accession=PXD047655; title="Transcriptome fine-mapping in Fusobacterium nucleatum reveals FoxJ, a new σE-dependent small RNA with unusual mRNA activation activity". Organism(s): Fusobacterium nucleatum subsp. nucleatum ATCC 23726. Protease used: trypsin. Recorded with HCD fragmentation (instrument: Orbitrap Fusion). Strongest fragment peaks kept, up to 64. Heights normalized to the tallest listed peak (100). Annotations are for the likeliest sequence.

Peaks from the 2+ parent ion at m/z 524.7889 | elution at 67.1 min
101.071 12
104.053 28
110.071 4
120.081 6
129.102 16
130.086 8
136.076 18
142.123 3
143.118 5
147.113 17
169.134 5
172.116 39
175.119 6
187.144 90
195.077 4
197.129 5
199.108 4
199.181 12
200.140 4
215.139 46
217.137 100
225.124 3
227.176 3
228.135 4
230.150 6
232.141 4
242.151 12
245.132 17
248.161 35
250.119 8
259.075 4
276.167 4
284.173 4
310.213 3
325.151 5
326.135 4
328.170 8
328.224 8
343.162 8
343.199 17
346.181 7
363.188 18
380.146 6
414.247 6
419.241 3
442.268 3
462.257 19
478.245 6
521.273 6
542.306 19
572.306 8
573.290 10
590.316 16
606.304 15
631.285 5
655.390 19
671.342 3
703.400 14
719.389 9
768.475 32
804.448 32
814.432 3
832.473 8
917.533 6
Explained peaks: 147.113 y1 +K, 248.161 y2 +T, 363.188 y3 +D, 462.257 y4 +V, 590.316 y5 +Q, 703.400 y6 +L, 804.448 y7 +T, 917.533 y8 +L, 245.132 b2 +ML, 346.181 b3 +T, 129.102 y1-H2O, 130.086 y1-NH3, 230.150 y2-H2O, 572.306 y5-H2O, 573.290 y5-NH3, 343.199 y6-H2O²⁺, 328.170 b3-H2O, 217.137 a2, 200.140 int. QV-CO, 228.135 int. QV, 242.151 int. LQ, 343.162 int. QVD, 442.268 int. TLQV, 101.071 Q immonium, 104.053 M immonium
Call: MLTLQVDTK [confident, 99%]
Modified residues: none
Elemental formula: C45H81N11O15S
Theoretical neutral mass: 1047.5634 Da
Precursor mass error: -0.2 ppm
Bond coverage: 8 of 8
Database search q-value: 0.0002
Protein: Alpha-2-macroglobulin family protein (HMPREF0397_0223, D5RAI8)
Position in protein: 834-842
Species: Fusobacterium nucleatum
Measured neutral mass: 1047.563 Da
Probable second peptide in the scan: TILIQVM[+15.9949]GR (2+), giving 175.119 y1, 215.139 b2, 232.141 y2, 328.224 b3, 478.245 y4, 606.304 y5, 719.389 y6, 832.473 y7